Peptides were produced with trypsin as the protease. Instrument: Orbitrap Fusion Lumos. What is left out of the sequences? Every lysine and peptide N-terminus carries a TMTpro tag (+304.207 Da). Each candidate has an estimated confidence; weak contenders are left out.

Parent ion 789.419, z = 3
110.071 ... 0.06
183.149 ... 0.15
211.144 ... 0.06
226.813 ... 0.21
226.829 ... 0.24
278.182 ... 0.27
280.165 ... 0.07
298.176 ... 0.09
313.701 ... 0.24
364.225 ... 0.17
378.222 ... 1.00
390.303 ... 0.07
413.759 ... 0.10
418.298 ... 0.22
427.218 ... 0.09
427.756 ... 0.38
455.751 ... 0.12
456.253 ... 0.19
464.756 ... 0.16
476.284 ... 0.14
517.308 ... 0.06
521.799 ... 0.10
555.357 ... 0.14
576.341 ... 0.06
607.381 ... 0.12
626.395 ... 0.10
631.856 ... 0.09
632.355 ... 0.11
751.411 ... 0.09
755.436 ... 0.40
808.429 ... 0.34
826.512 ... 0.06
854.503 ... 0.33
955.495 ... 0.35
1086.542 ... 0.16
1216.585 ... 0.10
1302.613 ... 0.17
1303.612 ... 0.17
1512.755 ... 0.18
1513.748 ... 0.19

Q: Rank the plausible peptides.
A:
1) IHAEVPLSEMFGYATQLR	confident

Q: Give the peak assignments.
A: imm(H) at 110.071, PL-CO internal at 183.149, PL internal at 211.144, b2^2 at 278.182, PLS-H2O internal at 280.165, PLS internal at 298.176, b3^2 at 313.701, b4^2 at 378.222, a1 at 390.303, b1 at 418.298, PLSE internal at 427.218, b5^2 at 427.756, b6^2 at 476.284, y4 at 517.308, b2 at 555.357, b8^2 at 576.341, b3 at 626.395, b9-H2O^2 at 631.856, b9-H2O^2 13C at 632.355, y6 at 751.411, b4 at 755.436, y7 at 808.429, a5 at 826.512, b5 at 854.503, y8 at 955.495, y9 at 1086.542, y11 at 1302.613, y11 13C at 1303.612, y13 at 1512.755, y13 13C at 1513.748

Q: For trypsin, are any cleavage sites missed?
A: No site was missed.

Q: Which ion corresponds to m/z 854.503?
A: The peak at m/z 854.503 is b5: the first 5 residues (IHAEV), charge 1+.

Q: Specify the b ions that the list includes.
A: b1, b2, b3, b4, b5, b6 and b8.

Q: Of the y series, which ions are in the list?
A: y4, y6, y7, y8, y9, y11 and y13.